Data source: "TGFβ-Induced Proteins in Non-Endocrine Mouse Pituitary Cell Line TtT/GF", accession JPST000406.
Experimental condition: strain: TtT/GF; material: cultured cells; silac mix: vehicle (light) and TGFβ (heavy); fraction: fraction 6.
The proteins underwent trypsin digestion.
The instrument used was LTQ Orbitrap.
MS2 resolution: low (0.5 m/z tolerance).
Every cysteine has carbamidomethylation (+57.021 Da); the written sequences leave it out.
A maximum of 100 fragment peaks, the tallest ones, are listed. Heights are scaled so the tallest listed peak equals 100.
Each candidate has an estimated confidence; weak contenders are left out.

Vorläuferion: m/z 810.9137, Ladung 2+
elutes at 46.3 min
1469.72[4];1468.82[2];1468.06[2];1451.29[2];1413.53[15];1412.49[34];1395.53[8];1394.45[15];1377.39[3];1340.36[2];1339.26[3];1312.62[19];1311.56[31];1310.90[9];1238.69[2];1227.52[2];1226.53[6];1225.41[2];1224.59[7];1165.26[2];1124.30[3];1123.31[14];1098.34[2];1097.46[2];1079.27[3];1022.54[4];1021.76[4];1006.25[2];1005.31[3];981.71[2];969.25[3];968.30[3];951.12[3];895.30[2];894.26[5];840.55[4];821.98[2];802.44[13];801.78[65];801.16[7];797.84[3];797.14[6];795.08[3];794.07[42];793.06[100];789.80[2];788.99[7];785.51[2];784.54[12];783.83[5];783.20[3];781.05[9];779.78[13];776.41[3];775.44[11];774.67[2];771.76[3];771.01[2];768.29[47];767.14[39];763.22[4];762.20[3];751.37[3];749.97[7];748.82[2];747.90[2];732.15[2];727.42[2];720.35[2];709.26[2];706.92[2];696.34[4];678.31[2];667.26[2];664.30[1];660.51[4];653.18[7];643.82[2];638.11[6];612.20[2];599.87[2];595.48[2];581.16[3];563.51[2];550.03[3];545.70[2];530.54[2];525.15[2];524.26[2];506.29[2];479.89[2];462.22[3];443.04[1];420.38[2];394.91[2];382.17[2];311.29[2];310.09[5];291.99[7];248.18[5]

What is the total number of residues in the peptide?
Its length is 14 residues.

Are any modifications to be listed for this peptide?
The answer is yes: a heavy SILAC label on K14.

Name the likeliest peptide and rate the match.
  AHTSTTQLQEELEK[+6.0201] | 99%

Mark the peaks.
b3-H2O at 291.99, b3 at 310.09, y4 at 524.26, b6-H2O at 581.16, y5 at 653.18, y6-H2O at 763.22, y13++ at 775.44, y6 at 781.05, p-H2O++ at 801.78, y7 at 894.26, y7 M+1 at 895.30, b9 at 968.30, y8-NH3 at 1005.31, y8-NH3 M+1 at 1006.25, b10-H2O at 1079.27, y9 at 1123.31, y9 M+1 at 1124.30, y10 at 1224.59, y10 M+1 at 1225.41, b11 at 1226.53, b11 M+1 at 1227.52, y11 at 1311.56, y11 M+1 at 1312.62, y12-H2O at 1394.45, y12-H2O M+1 at 1395.53, y12 at 1412.49, y12 M+1 at 1413.53